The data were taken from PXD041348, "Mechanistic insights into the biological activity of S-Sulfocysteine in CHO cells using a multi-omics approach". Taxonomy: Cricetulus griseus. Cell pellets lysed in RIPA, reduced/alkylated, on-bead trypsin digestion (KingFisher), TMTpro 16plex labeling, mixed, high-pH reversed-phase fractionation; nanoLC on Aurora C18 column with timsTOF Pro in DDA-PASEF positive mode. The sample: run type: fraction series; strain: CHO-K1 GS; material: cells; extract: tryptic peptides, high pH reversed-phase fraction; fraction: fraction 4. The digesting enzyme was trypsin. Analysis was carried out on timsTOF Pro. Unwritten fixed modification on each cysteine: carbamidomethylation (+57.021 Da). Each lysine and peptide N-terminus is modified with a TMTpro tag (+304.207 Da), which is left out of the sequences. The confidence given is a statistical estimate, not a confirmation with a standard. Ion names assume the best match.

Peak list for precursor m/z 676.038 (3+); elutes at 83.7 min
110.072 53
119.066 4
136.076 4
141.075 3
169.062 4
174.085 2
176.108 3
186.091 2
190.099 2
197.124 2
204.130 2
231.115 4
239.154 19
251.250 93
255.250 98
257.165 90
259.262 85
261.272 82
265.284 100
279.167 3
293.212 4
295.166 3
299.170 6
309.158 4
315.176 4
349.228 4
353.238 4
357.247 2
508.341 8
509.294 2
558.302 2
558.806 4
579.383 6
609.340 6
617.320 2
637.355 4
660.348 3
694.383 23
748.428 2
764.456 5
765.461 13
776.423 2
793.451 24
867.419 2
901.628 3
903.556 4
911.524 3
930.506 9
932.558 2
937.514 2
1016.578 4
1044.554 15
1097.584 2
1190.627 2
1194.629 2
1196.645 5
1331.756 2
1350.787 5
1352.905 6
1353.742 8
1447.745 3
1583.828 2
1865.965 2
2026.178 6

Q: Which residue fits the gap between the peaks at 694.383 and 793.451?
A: That is a gap of 99.068, so it matches valine (V) (residue mass 99.068).

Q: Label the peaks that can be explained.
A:
110.072,immonium H
508.341,y2
558.302,b8++
579.383,y3
637.355,b3
660.348,b10++
694.383,b4
764.456,y5
765.461,a5
776.423,b5-NH3
793.451,b5
911.524,y6
930.506,b6
1044.554,b7
1097.584,b8-H2O
1447.745,b11

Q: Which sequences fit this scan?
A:
1. FGQGVHNAFGQAGK (confident, 99%)

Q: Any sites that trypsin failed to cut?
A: There are none.

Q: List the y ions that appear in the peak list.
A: y2, y3, y5 and y6.

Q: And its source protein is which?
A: Suprabasin (Sbsn, A0A9J7K1L0), residues 321 to 334; it is shared, with other genes numbering 1.